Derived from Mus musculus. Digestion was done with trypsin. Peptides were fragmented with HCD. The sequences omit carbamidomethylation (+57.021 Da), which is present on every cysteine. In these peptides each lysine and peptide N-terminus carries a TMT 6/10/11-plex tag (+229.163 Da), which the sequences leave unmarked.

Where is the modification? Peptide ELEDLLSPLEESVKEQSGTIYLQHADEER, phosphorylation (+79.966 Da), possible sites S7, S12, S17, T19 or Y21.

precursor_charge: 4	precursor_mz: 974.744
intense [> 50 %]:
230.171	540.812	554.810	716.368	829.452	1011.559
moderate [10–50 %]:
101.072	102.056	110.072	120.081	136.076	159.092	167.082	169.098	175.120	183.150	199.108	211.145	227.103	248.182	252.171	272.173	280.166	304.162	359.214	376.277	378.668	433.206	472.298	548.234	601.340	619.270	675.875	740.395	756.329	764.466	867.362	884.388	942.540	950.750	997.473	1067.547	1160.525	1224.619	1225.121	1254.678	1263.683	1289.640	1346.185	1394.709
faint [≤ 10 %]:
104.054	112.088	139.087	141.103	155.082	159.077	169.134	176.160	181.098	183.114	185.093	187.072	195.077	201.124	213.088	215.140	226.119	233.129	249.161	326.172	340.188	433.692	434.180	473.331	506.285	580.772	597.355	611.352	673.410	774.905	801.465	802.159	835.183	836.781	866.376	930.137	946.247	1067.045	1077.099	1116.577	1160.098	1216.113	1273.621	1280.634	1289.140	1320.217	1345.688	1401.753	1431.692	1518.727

y18++ at 1160.098, y20++ at 1289.140 and y21++ at 1345.688 can be matched with the modification on S7, but not with it on S12. It is S7, and not S17, that fits y18++ at 1160.098, y20++ at 1289.140 and y13 at 1518.727. Evidence: y18++ at 1160.098, y19++ at 1224.619 and y20++ at 1289.140. Fits S7. Does not fit T19. Result: site S7, ELEDLLS[+79.9663]PLEESVKEQSGTIYLQHADEER.

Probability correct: 99%
Fragment matches: 101.072 is Q immonium, 102.056 is E immonium, 110.072 is H immonium, 112.088 is R-NH3 immonium, 136.076 is Y immonium, 159.077 is int. GT, 175.120 is y1, 183.150 is int. PL-CO, 187.072 is int. AD, 211.145 is int. PL, 215.140 is int. TI, 230.171 is cleaved tag, 304.162 is y2, 340.188 is int. PLE, 359.214 is b1, 378.668 is y6++, 433.206 is y3, 433.692 is y7-H2O++, 434.180 is y7-NH3++, 472.298 is b2, 548.234 is y4, 580.772 is y9++, 601.340 is b3, 619.270 is y5, 673.410 is int. ESVK, 716.368 is b4, 756.329 is y6, 829.452 is b5, 866.376 is y7-H2O, 867.362 is y7-NH3, 884.388 is y7, 942.540 is b6, 997.473 is y8, 1011.559 is b7-H3PO4, 1067.045 is y16++, 1067.547 is y16++ M+1, 1116.577 is y17++, 1160.098 is y18++, 1216.113 is y19-NH3++, 1224.619 is y19++, 1225.121 is y19++ M+1, 1273.621 is y10, 1280.634 is y20-NH3++, 1289.140 is y20++, 1289.640 is y20++ M+1, 1345.688 is y21++, 1346.185 is y21++ M+1, 1431.692 is y12, 1518.727 is y13